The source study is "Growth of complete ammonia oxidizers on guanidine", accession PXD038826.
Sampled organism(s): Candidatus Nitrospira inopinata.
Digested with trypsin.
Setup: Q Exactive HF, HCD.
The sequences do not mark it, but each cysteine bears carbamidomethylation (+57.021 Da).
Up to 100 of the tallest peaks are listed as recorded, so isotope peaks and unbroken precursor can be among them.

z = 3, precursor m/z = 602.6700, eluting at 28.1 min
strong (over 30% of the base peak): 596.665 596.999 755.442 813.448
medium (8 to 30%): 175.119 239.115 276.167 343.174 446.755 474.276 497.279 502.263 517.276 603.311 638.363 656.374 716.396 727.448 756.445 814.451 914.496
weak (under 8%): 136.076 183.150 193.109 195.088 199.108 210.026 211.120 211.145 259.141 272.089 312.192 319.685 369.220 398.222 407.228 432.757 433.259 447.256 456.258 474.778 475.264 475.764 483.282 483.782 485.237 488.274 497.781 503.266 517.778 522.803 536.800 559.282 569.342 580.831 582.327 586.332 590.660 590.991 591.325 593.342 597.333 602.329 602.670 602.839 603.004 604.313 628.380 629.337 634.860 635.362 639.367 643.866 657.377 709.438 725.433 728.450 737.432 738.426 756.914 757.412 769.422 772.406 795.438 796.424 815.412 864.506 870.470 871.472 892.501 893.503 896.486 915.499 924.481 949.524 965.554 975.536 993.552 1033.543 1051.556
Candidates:
1. RADIISVHTPLTPETR	0.99
Modified residues: none
Theoretical neutral mass: 1804.9795 Da
Error: +4.8 ppm
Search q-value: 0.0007
Observed mass: 1804.988 Da
Peak assignments: 813.448 (y7) | 755.442 (b7) | 596.665 (precursor-H2O+++) | 596.999 (precursor-H2O+++ iso1) | 446.755 (b8++) | 727.448 (a7) | 276.167 (y2) | 814.451 (y7 iso1) | 497.279 (b9++) | 656.374 (b6) | 914.496 (y8) | 756.445 (b7 iso1) | 502.263 (y4) | 517.276 (y9-H2O++) | 638.363 (b6-H2O) | 175.119 (y1) | 239.115 (int HT) | 716.396 (y6) | 343.174 (b3) | 447.256 (b8++ iso1) | 497.781 (b9++ iso1) | 728.450 (a7 iso1) | 737.432 (b7-H2O) | 456.258 (b4) | 892.501 (b8) | 756.914 (b14-H2O++) | 183.150 (int PL-CO) | 485.237 (y4-NH3) | 569.342 (b5) | 915.499 (y8 iso1) | 657.377 (b6 iso1) | 517.778 (y9-H2O++ iso1) | 407.228 (y7++) | 211.145 (int PL) | 312.192 (int TPL) | 602.670 (precursor+++) | 536.800 (b10-H2O++) | 1051.556 (y9) | 488.274 (b9-H2O++) | 993.552 (b9) | 597.333 (precursor-H2O+++ iso2) | 757.412 (b14-H2O++ iso1) | 319.685 (b6-H2O++) | 965.554 (a9) | 398.222 (y7-H2O++) | 603.004 (precursor+++ iso1) | 796.424 (y7-NH3) | 643.866 (b12-H2O++) | 1033.543 (y9-H2O) | 593.342 (b11-H2O++) | 864.506 (a8) | 896.486 (y8-H2O) | 259.141 (y2-NH3) | 639.367 (b6-H2O iso1) | 211.120 (b2-NH3) | 628.380 (a6) | 795.438 (y7-H2O) | 199.108 (int TP) | 503.266 (y4 iso1) | 975.536 (b9-H2O) | 369.220 (b7-H2O++) | 893.503 (b8 iso1)